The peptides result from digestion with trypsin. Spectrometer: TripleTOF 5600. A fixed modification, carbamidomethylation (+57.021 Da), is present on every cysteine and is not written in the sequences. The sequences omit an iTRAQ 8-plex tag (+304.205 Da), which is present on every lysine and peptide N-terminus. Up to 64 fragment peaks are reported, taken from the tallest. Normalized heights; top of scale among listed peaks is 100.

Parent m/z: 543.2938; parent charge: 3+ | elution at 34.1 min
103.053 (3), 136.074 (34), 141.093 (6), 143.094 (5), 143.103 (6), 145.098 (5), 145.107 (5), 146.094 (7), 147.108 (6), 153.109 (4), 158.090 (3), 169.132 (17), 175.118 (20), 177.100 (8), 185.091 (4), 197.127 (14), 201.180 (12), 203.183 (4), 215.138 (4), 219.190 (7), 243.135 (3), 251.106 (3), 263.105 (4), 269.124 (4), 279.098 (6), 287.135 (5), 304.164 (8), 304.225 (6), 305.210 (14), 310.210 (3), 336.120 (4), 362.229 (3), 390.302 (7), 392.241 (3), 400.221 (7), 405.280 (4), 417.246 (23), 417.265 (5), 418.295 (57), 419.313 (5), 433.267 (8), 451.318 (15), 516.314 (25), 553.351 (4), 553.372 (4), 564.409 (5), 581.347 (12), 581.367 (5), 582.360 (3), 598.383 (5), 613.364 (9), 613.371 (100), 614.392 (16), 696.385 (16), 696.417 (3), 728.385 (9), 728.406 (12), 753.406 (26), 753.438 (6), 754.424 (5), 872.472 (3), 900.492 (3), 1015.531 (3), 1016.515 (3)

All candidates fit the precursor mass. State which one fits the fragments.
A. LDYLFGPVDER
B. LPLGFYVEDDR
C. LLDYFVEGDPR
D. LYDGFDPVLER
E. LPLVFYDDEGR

Which one? D, LYDGFDPVLER.

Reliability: very high, 99%
Assigned peaks:
418.295,b1
136.074,Imm-Y
753.406,b4
516.314,y4
417.246,y3
175.118,y1
169.132,PV-CO internal
696.385,b3
305.210,intact tag
197.127,PV internal
728.385,y6
613.364,y5
304.164,y2
390.302,a1
400.221,y3-NH3
279.098,YD internal
287.135,y2-NH3
581.367,b2
215.138,LE-CO internal
553.372,a2
336.120,YDG internal
900.492,b5
310.210,PVL internal
158.090,y1-NH3
243.135,LE internal